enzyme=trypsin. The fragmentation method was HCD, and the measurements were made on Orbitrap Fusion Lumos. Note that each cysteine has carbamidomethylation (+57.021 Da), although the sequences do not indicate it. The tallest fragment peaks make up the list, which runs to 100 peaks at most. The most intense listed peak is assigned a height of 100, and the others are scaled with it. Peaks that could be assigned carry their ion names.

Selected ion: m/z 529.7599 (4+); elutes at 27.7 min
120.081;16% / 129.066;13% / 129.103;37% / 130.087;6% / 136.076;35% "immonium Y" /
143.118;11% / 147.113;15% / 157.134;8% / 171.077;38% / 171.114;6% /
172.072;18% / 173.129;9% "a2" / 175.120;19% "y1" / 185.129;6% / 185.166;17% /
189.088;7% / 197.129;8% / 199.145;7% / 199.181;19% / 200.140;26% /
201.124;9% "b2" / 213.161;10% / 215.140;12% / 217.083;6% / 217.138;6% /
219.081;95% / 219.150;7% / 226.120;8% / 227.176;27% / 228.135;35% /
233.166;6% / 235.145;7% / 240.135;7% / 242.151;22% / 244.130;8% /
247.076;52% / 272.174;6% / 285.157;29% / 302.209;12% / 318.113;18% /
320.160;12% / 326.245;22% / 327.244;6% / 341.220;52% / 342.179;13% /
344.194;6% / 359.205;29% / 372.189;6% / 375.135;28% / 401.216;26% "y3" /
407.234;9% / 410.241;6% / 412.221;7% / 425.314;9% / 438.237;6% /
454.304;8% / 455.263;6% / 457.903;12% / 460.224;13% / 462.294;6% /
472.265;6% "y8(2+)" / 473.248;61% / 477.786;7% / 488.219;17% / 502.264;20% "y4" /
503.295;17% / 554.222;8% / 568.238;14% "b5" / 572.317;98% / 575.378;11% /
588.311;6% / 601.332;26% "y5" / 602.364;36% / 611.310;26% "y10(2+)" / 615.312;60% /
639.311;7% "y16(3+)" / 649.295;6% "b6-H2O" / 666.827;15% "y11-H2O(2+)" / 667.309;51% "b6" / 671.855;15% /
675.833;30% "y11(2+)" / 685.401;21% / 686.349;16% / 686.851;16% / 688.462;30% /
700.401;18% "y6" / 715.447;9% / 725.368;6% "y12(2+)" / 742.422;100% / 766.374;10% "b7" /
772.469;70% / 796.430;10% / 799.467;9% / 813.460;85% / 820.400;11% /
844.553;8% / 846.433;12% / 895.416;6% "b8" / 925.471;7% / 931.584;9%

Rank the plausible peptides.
{"ISHDDVVEYDDKVVTPER": "confident"}
Further peaks fit a co-eluting peptide: DMAGLVNPSR/2 at m/z 530.27, with 247.076 b2, 318.113 b3, 359.205 y3, 375.135 b4, 473.248 y4, 488.219 b5, 572.317 y5, 685.401 y6, 742.422 y7, 813.460 y8